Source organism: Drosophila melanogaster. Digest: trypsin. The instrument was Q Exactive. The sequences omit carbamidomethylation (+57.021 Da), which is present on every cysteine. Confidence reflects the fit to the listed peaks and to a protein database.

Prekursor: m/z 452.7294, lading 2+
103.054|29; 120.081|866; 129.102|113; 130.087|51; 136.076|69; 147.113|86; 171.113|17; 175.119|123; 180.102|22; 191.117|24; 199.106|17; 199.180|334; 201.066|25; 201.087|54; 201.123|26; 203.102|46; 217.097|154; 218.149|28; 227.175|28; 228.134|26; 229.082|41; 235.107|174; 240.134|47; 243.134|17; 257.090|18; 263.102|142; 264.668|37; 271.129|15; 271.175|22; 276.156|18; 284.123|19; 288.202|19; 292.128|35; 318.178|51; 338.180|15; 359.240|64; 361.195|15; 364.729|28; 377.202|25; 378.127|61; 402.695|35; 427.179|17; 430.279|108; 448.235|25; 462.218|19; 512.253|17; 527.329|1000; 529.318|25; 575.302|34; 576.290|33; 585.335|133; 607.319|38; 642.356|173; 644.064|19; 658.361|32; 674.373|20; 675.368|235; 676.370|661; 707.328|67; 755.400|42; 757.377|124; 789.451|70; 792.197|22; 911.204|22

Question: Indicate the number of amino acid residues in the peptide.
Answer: 8 residues long.

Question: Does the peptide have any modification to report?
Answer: No reportable modification.

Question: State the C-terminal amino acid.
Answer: R = arginine.

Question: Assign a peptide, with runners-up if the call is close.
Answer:
1) FDDPAAIR, 99%

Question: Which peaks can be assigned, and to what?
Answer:
ion	m/z
immonium F	120.081
y1	175.119
a2	235.107
internal PAA	240.134
b2	263.102
y2-NH3	271.175
internal DPA	284.123
y2	288.202
y3	359.240
b3	378.127
y4	430.279
y5	527.329
y6	642.356
y7	757.377